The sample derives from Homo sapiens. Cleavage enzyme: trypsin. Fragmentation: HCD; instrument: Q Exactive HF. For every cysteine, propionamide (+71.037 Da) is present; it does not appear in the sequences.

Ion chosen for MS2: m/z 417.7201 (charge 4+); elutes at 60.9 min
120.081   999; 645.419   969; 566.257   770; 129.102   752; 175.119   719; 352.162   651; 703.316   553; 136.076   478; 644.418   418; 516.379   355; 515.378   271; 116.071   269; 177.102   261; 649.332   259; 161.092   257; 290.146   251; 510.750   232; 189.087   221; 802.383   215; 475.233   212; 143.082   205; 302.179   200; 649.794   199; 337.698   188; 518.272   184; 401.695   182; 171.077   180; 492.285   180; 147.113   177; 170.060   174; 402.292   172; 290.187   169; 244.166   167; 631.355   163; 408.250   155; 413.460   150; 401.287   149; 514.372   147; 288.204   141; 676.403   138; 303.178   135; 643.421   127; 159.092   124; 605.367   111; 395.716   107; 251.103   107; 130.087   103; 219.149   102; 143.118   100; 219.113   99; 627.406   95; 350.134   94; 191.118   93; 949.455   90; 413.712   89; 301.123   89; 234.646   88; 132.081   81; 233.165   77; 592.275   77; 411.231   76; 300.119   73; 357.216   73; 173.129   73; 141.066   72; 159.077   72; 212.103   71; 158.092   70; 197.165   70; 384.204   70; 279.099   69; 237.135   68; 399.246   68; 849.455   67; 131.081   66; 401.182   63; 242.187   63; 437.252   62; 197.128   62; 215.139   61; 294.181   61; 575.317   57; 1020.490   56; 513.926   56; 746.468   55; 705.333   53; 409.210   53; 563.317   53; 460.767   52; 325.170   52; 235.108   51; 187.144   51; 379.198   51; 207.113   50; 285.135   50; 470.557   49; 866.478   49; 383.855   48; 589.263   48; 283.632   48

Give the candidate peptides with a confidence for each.
KLKDYAFVHFEDR
Certainty: firm, 99%

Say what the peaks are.
y_1	175.119
y_2	290.146
y_4	566.257
y_4^2+	283.632
y_5	703.316
y_5^2+	352.162
y_5^3+	235.108
y_6	802.383
y_6^2+	401.695
y_7	949.455
y_7^2+	475.233
y_8	1020.490
y_8^2+	510.750
y_9^2+	592.275
y_10^2+	649.794
y_12^3+	513.926
b_2	242.187
b_7	866.478
y_1-NH3	158.092
y_3-H2O	401.182
y_11-NH3^2+	705.333
b_4-NH3^2+	234.646
b_7-NH3	849.455
prec-NH3^4+	413.460
DYA internal	350.134
LKD internal	357.216
FVH internal	384.204
imm. F	120.081
imm. Y	136.076
prec-NH3^4+ isotope	413.712